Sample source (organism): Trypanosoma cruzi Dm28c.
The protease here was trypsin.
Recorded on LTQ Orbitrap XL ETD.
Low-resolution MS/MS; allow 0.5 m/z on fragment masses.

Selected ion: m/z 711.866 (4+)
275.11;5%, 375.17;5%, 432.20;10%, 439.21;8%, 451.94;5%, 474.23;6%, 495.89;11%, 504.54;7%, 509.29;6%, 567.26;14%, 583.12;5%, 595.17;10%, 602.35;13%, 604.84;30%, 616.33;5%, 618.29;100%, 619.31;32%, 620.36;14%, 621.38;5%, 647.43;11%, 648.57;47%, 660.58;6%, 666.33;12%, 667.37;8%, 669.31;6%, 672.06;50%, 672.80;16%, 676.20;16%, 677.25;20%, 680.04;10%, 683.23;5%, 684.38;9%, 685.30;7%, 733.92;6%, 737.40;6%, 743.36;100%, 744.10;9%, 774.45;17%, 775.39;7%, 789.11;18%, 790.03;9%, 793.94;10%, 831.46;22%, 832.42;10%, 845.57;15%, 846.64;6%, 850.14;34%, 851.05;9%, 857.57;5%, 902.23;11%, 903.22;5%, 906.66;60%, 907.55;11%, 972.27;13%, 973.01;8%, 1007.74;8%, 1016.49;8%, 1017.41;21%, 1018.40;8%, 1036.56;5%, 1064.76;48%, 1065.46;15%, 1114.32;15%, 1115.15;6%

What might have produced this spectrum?
1. HVANDGVTTIPHQTNILMAGGVPSSATR (99%)

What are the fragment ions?
- 451.94: y10++
- 509.29: a5
- 567.26: b16+++
- 604.84: b17+++
- 618.29: y6
- 619.31: y6 isotope
- 648.57: b18+++
- 672.06: b19+++
- 743.36: b22+++
- 774.45: y8
- 775.39: y8 isotope
- 831.46: y9
- 832.42: y9 isotope
- 850.14: b16++
- 906.66: b17++
- 972.27: b18++
- 1007.74: b19++
- 1016.49: y11-NH3
- 1064.76: b21++
- 1114.32: b22++

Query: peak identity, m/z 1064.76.
The peak at m/z 1064.76 is b21++: the first 21 residues (HVANDGVTTIPHQTNILMAGG), charge 2+.

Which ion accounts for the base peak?
m/z 618.29 is identified as y6, representing the last 6 residues (PSSATR), charge 1+.